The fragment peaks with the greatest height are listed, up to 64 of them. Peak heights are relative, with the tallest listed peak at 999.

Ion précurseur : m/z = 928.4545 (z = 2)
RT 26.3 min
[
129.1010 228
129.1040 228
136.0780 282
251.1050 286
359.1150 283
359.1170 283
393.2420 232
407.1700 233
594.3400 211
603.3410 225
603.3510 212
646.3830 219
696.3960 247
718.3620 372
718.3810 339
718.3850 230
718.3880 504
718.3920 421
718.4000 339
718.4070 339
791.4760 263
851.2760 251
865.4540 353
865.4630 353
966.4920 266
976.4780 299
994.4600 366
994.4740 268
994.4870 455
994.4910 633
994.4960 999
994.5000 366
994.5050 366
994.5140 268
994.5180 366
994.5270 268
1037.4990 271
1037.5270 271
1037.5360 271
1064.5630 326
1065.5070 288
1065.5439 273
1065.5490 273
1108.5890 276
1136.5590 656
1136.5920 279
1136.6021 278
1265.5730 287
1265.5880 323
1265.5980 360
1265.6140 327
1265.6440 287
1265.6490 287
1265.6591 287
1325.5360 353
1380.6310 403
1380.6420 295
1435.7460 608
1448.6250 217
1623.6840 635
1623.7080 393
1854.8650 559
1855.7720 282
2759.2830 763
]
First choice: VRAIYDFEAAEDNELT
Confidence: 0.90
Runners-up: none found
Elemental formula: C81H122N20O30
Calculated mass: 1854.8636 Da
Precursor mass error: +16.6 ppm
Matched intensity: 19%
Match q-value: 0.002
Stretches of unproven order: V1-Y5, N13-E14, L15-T16
Assigned peaks: {"immonium Y": 136.0780, "b5": 603.3510, "b6": 718.3880, "b7": 865.4540, "b8-H2O": 976.4780, "b8": 994.5000, "a9": 1037.5360, "b9": 1065.5439, "b10": 1136.5590, "b11": 1265.6140, "b12": 1380.6420, "b14": 1623.7080}

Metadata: Biological source: Homo sapiens. Experimental condition: run type: fraction series; strain: IHW09084; material: HLA-homozygous B lymphoblastoid cells; medium: RPMI with 15% fetal bovine serum and sodium pyruvate; extract: HLA-DQ-bound peptides (SPVL3 antibody affinity eluate); fraction: RP-HPLC fraction 22. No protease was used to prepare these peptides. Mass spectrometer used: TripleTOF 5600.